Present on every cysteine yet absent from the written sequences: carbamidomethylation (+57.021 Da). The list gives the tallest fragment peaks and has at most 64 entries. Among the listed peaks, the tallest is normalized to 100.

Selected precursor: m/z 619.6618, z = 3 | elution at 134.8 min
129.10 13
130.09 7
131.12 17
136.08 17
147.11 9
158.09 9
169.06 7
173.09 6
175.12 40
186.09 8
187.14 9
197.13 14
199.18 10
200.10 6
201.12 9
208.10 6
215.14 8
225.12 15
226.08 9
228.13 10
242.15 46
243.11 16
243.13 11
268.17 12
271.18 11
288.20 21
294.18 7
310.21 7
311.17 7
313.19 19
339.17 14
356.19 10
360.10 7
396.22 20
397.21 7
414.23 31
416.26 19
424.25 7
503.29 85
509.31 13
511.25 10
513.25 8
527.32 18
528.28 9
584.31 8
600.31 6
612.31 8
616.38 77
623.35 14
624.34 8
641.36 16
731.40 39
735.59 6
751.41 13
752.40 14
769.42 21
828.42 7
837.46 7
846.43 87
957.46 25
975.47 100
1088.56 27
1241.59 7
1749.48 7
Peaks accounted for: 158.09 = y1-NH3; 173.09 = AT internal; 175.12 = y1; 187.14 = TL-CO internal; 197.13 = TL-H2O internal; 200.10 = QA internal; 201.12 = LS internal; 215.14 = TL internal; 225.12 = b2-NH3; 228.13 = LN internal; 242.15 = b2; 243.11 = NQ internal; 243.13 = LE internal; 271.18 = y2-NH3; 288.20 = y2; 313.19 = b3; 356.19 = LNQ internal; 360.10 = EDD internal; 396.22 = b4-H2O; 397.21 = b4-NH3; 414.23 = b4; 416.26 = y3; 503.29 = y4; 509.31 = b5-H2O; 527.32 = b5; 616.38 = y5; 623.35 = b6-H2O; 624.34 = b6-NH3; 641.36 = b6; 731.40 = y6; 751.41 = b7-H2O; 752.40 = b7-NH3; 769.42 = b7; 828.42 = y7-H2O; 846.43 = y7; 957.46 = y8-H2O; 975.47 = y8; 1088.56 = y9; 1241.59 = b11
Proposed sequence: LQATLNQLEDDLSQLR
Estimated confidence: 99%
PTMs: none
Theoretical neutral mass: 1855.9640 Da
Mass error: -0.2 ppm
Share of listed intensity explained: 80%
Backbone bonds with an ion: 14 of 15
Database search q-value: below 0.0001
From protein: Si:ch211-243g18.2 (si:ch211-243g18.2, A0A8C4I6J9)
Precursor neutral mass: 1855.964 Da

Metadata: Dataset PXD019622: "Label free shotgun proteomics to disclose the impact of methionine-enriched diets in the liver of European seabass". organism=Dicentrarchus labrax. Sample conditions: material: liver; time: 85 days of feeding. The protease here was trypsin. Instrument: Q Exactive.